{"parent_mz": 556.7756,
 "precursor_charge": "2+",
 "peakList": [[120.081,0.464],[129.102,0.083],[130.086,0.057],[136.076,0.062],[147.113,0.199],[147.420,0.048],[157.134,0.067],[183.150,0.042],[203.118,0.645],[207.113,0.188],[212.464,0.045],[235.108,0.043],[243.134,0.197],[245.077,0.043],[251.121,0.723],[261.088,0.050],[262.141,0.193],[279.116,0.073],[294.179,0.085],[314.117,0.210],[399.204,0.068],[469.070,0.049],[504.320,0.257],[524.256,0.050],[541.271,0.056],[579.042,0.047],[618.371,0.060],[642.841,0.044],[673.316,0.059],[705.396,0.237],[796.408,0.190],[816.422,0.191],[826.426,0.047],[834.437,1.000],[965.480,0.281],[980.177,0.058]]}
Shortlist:
1. FMESNPLFK [99%]
Mods: none | Chemical formula: C52H77N11O14S | Calculated mass: 1111.5372 Da | Mass error: -0.5 ppm | Matched intensity: 60% | Cleavages seen: 7 of 8 | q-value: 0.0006 | Source protein: Acyl-coenzyme A oxidase (LOC113508821, A0A7E5X3F4) | Location: 58-66 | Protein's organism: Trichoplusia ni | Order taken from the database: P6-L7
Peak labels:
y7: 834.437
a2: 251.121
imm F: 120.081
y8: 965.480
y4: 504.320
y6: 705.396
y1: 147.113
y7-H2O: 816.422
y2: 294.179
y1-H2O: 129.102
b2: 279.116
y5: 618.371
y1-NH3: 130.086

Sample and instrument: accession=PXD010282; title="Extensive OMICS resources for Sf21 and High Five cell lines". Organisms in this study: Spodoptera frugiperda and Trichoplusia ni. The sample: strain: High Five; material: cells; extract: tryptic peptides, high pH reversed-phase prefractionated; method: MaxQuant Andromeda peak list, HCD FTMS. enzyme=trypsin. Where isotope peaks gave a fragment's charge, it was converted to its singly charged m/z.